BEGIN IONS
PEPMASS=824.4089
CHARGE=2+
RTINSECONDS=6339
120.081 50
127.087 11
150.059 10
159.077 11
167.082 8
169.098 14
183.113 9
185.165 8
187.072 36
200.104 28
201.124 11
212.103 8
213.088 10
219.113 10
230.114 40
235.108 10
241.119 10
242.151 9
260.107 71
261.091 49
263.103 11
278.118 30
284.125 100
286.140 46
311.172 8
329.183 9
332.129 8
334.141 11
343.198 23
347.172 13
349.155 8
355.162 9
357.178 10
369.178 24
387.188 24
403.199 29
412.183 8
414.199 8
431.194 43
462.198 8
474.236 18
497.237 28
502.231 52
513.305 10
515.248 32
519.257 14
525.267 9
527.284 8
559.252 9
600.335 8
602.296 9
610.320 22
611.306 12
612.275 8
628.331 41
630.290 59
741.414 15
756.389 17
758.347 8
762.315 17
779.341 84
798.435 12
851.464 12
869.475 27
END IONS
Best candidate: DAVTQILGAPADFAQM
Match probability: 0.99
Chemical formula: C72H114N18O24S
Monoisotopic mass: 1646.7974 Da
Matched intensity: 85%
Bond coverage: 11 of 15
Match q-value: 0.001
Protein: 5,10-methenyltetrahydromethanopterin hydrogenase (hmd, Q6M0Z1)
Measured neutral mass: 1646.803 Da
Termini: one end was not made by the enzyme
Stretches of unproven order: D1-A2, P10-F13
Peaks accounted for: 120.081 -> imm(F), 150.059 -> y1, 159.077 -> a2, 169.098 -> internal-AP, 183.113 -> internal-VT-18, 187.072 -> b2, 200.104 -> internal-AQ, 201.124 -> internal-VT, 212.103 -> internal-TQ-18, 219.113 -> internal-FA, 230.114 -> internal-TQ, 235.108 -> internal-DF-28, 242.151 -> internal-QI, 260.107 -> y2-18, 261.091 -> y2-17, 263.103 -> internal-DF, 278.118 -> y2, 284.125 -> internal-PAD, 286.140 -> b3, 311.172 -> internal-VTQ-18, 329.183 -> internal-VTQ, 332.129 -> y3-17, 334.141 -> internal-ADF, 343.198 -> internal-TQI, 347.172 -> internal-FAQ, 349.155 -> y3, 355.162 -> internal-APAD, 369.178 -> b4-18, 387.188 -> b4, 431.194 -> internal-PADF, 462.198 -> internal-DFAQ, 497.237 -> b5-18, 502.231 -> internal-PADFA, 515.248 -> b5, 600.335 -> a6, 610.320 -> b6-18, 611.306 -> b6-17, 628.331 -> b6, 630.290 -> internal-PADFAQ, 741.414 -> b7, 762.315 -> y7-17, 779.341 -> y7, 798.435 -> b8, 851.464 -> b9-18, 869.475 -> b9

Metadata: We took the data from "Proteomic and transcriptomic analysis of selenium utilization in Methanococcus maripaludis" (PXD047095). Species: Methanococcus maripaludis. enzyme=trypsin. Acquisition: HCD on Q Exactive.